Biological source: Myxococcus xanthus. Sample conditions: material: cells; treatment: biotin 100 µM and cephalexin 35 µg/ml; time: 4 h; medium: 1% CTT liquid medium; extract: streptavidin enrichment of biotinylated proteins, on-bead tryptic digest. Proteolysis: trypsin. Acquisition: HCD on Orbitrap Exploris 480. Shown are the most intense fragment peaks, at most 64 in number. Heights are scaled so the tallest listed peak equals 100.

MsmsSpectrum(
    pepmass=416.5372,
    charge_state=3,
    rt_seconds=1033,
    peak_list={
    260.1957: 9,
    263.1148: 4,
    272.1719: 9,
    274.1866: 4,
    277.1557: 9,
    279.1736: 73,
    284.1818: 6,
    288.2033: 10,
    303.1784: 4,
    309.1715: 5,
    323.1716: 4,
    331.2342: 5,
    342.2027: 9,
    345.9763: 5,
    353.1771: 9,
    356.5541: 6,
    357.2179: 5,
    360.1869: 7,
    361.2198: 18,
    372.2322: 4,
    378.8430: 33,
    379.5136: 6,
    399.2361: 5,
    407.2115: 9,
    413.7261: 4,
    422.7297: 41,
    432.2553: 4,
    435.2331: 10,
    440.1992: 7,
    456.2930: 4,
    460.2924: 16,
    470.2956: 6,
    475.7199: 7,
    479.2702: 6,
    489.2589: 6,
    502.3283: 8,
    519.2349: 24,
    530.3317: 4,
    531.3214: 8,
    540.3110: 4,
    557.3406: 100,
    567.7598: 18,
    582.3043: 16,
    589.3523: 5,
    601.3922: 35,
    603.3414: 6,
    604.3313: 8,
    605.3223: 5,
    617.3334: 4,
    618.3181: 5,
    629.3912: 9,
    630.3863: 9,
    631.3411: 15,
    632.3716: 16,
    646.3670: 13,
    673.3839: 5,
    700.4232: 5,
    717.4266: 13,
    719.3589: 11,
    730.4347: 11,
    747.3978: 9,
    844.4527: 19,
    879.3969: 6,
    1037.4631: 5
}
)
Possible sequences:
* LPSAC(+57.02)HFYPR - firm, 99%
Theoretical neutral mass: 1246.5917 Da | Explained intensity: 20% | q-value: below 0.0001 | Neutral mass: 1246.590 Da
Labelled peaks: 272.1719 -> y2, 435.2331 -> y3, 582.3043 -> y4, 719.3589 -> y5, 360.1869 -> y5^2+, 879.3969 -> y6, 440.1992 -> y6^2+, 475.7199 -> y7^2+, 1037.4631 -> y8, 519.2349 -> y8^2+, 567.7598 -> y9^2+, 378.8430 -> y9^3+